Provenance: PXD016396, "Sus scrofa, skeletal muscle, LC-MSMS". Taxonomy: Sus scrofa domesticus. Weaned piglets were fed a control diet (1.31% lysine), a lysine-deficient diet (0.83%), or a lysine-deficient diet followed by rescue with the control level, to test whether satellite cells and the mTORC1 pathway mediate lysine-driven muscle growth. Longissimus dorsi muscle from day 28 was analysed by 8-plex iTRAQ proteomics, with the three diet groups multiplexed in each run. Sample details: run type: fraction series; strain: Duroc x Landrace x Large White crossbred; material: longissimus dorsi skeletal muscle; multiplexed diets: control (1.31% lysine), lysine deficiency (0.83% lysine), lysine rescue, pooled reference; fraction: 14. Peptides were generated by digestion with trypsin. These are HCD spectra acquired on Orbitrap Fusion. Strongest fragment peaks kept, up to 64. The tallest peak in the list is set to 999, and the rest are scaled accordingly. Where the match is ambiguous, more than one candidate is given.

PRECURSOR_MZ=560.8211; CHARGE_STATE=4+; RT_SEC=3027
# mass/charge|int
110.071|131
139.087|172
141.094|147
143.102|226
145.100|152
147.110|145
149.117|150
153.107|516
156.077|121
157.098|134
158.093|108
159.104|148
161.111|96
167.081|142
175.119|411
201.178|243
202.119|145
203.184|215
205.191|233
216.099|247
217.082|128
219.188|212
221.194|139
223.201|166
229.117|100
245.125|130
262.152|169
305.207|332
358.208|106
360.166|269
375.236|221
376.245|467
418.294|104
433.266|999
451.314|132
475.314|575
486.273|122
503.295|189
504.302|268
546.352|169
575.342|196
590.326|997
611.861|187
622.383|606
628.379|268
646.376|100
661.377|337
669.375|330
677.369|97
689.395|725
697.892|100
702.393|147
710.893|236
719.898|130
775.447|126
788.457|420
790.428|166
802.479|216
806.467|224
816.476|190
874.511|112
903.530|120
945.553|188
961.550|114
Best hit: [iTRAQ8plex]-QLDEK[iTRAQ8plex]DTLVSQLSR
Confidence: 0.99
Monoisotopic mass: 2239.2633 Da
Explained intensity: 40%
Cleavages seen: 13 of 13
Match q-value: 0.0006
Stretches of unproven order: none
Peaks accounted for: y1-NH3 = 158.093; y1 = 175.119; y2-NH3 = 245.125; y2 = 262.152; y3-NH3 = 358.208; y3 = 375.236; b1 = 433.266; y4-NH3 = 486.273; y4 = 503.295; b2 = 546.352; y5 = 590.326; b5 2+ = 611.861; b3 = 661.377; b6 2+ = 669.375; y6 = 689.395; b7-H2O 2+ = 710.893; b7 2+ = 719.898; b4 = 790.428; y7 = 802.479; y8 = 903.530